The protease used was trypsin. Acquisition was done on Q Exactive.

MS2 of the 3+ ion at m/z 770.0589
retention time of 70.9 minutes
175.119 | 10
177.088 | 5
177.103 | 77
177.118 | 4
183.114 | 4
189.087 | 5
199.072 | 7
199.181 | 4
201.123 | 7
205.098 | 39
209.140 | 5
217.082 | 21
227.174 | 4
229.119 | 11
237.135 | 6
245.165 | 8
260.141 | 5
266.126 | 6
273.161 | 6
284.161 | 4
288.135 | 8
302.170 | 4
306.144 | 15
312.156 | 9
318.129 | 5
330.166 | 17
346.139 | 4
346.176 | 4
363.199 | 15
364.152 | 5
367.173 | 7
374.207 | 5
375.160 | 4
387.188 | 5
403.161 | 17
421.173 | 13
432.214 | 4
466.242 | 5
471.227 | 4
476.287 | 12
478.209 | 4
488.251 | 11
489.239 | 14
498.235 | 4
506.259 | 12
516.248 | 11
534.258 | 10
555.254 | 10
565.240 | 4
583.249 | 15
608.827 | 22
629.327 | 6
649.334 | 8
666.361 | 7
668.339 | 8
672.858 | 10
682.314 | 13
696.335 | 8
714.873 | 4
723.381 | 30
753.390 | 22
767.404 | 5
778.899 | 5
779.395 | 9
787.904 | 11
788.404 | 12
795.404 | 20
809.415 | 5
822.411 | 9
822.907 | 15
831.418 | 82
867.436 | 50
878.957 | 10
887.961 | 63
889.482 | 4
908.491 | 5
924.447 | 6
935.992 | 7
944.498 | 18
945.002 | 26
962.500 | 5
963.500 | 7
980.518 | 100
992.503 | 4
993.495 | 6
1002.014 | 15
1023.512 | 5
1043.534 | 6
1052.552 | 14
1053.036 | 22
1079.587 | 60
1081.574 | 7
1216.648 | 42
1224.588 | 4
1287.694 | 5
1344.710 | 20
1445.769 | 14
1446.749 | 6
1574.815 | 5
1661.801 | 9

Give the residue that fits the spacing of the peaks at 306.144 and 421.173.
Taking the difference yields 115.029, in agreement with aspartate (D), residue mass 115.027.

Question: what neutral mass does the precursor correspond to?
From (m/z − 1.00728) × 3 we get 2307.155 Da.

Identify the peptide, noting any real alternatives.
GFTDLLSETGAHVLNSW(+3.99)LSTR
Estimated probability: 0.90

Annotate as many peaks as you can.
mz,ion
175.12,y1
177.10,a2
183.11,internal-LS-H2O
189.09,internal-ST
199.07,internal-TD-H2O
199.18,internal-LL-CO
201.12,internal-LS
205.10,b2
209.14,internal-HV-CO
217.08,internal-TD
227.17,internal-LL
229.12,internal-DL
237.14,internal-HV
266.13,internal-GAH
284.16,internal-LST-H2O
288.14,b3-H2O
302.17,internal-LST
306.14,b3
312.16,internal-TDL-H2O
318.13,internal-SET
330.17,internal-TDL
346.14,internal-FTD-H2O
346.18,y3-NH3
363.20,y3
364.15,internal-FTD
367.17,internal-TGAH
403.16,b4-H2O
421.17,b4
476.29,y4
506.26,a5
516.25,b5-H2O
534.26,b5
608.83,y10++
629.33,b6-H2O
649.33,y5-NH3
666.36,y5
672.86,y12++
714.87,y13-NH3++
723.38,y13++
753.39,y6
778.90,y14-H2O++
779.40,y14-NH3++
787.90,y14++
788.40,y14++ isotope
822.41,y15-H2O++
822.91,y15-NH3++
831.42,y15++
867.44,y7
878.96,y16-H2O++
887.96,y16++
935.99,y17-NH3++
944.50,y17++
945.00,y17++ isotope
962.50,y8-H2O
963.50,y8-NH3
980.52,y8
993.50,y18-NH3++
1002.01,y18++
1043.53,y19-H2O++
1052.55,y19++
1079.59,y9
1216.65,y10
1287.69,y11
1344.71,y12
1445.77,y13
1574.82,y14

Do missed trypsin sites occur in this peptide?
Missed cleavages: none.

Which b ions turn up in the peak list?
b2, b3, b4 and b5.

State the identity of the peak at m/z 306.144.
mz=306.144; ion=b3; description=the first 3 residues (GFT), charge 1+

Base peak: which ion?
The peak at m/z 980.518 belongs to y8, i.e. the last 8 residues (LNSWLSTR), charge 1+.